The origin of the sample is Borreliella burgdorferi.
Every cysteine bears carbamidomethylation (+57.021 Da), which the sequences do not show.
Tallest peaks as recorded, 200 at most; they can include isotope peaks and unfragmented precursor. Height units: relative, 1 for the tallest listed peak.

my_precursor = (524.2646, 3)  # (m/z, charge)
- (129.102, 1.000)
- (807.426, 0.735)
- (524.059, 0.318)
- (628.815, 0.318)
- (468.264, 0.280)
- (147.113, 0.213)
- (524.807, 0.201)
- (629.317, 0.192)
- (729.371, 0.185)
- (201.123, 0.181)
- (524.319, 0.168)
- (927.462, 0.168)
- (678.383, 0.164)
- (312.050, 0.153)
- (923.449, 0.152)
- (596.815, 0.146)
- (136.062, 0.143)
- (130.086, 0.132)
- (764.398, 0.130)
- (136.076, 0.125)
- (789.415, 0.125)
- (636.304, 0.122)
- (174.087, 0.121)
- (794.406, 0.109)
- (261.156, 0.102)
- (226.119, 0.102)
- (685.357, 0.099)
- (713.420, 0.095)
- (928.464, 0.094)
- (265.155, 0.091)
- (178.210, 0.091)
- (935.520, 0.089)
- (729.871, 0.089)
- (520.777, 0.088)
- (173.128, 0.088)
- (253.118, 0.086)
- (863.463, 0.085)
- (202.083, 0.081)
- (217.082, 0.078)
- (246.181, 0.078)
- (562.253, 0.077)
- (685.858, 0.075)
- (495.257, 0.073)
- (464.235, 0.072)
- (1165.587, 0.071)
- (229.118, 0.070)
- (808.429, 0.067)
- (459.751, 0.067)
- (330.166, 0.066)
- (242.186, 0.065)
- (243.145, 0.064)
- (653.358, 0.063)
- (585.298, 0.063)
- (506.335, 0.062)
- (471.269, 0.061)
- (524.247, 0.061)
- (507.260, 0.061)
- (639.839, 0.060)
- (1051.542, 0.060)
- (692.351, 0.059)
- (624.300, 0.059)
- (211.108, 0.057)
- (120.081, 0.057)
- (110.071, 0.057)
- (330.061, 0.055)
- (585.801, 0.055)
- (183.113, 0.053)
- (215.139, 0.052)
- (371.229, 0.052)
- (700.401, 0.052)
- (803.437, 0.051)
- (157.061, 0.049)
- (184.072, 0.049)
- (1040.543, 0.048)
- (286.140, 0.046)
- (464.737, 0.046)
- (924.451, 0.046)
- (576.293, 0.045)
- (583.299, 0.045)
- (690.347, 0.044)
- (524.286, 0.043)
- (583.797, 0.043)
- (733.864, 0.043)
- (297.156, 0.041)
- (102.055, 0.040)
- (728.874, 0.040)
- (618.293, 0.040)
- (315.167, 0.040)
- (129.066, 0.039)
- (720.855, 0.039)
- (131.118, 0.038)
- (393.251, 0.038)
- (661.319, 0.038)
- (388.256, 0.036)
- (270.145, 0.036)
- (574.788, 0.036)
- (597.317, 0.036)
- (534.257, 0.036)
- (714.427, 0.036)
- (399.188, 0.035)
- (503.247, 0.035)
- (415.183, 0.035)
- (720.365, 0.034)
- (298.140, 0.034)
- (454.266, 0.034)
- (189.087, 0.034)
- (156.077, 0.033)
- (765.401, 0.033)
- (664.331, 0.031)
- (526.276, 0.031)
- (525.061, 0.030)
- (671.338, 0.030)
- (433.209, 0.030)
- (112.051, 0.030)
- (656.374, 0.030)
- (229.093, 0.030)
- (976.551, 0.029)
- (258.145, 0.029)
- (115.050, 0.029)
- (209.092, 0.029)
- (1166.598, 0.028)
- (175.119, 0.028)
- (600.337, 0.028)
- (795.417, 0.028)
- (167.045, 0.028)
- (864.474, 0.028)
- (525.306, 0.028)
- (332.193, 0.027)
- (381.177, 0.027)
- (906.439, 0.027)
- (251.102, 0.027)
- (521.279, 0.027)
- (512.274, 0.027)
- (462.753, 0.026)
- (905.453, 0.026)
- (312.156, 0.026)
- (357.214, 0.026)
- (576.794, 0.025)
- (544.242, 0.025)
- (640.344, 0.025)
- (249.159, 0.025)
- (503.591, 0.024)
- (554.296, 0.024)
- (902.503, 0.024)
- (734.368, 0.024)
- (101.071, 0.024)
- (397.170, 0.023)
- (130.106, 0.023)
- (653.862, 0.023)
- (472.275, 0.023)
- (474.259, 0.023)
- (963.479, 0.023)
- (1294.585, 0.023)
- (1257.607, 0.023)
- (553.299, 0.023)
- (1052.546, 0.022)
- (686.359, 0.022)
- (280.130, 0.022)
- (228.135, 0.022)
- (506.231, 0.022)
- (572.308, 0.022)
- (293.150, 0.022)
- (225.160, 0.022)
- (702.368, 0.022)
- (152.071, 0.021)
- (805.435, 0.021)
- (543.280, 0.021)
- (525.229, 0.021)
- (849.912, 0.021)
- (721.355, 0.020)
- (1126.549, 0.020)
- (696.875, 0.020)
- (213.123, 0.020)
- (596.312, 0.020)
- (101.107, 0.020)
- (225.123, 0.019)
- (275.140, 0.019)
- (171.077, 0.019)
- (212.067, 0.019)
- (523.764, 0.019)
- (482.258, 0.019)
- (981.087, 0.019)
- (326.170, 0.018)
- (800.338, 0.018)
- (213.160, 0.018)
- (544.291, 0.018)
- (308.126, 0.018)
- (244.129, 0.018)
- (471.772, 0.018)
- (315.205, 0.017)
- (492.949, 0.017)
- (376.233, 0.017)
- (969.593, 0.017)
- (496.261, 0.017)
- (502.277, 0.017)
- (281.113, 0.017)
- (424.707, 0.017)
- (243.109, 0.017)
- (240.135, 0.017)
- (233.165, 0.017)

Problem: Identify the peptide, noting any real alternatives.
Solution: {"NSLSEIYKENM(+15.99)VK": "99%"}

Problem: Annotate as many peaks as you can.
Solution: 101.107 is imm(K); 102.055 is imm(E); 129.102 is y1-H2O; 130.086 is y1-NH3; 130.106 is y1-H2O 13C; 136.076 is imm(Y); 147.113 is y1; 174.087 is a2; 184.072 is b2-H2O; 202.083 is b2; 246.181 is y2; 297.156 is b3-H2O; 298.140 is b3-NH3; 312.156 is internal LSE-H2O; 315.167 is b3; 330.166 is internal LSE; 464.235 is y7²⁺; 464.737 is y7²⁺ 13C; 507.260 is y4; 520.777 is y8²⁺; 521.279 is y8²⁺ 13C; 553.299 is y9-CH4SO²⁺; 572.308 is y5-CH4SO; 576.293 is y9-H2O²⁺; 576.794 is y9-H2O²⁺ 13C; 585.298 is y9²⁺; 585.801 is y9²⁺ 13C; 596.815 is y10-CH4SO²⁺; 597.317 is y10-CH4SO²⁺ 13C; 618.293 is y5-H2O; 628.815 is y10²⁺; 629.317 is y10²⁺ 13C; 636.304 is y5; 653.358 is y11-CH4SO²⁺; 653.862 is y11-CH4SO²⁺ 13C; 685.357 is y11²⁺; 685.858 is y11²⁺ 13C; 686.359 is y11²⁺ 13C2; 696.875 is y12-CH4SO²⁺; 700.401 is y6-CH4SO; 720.365 is y12-NH3²⁺; 720.855 is y12-NH3²⁺ 13C; 721.355 is y12-NH3²⁺ 13C2; 728.874 is y12²⁺; 764.398 is y6; 765.401 is y6 13C; 863.463 is y7-CH4SO; 864.474 is y7-CH4SO 13C; 927.462 is y7; 928.464 is y7 13C; 976.551 is y8-CH4SO; 1040.543 is y8

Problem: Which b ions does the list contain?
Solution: b2 and b3.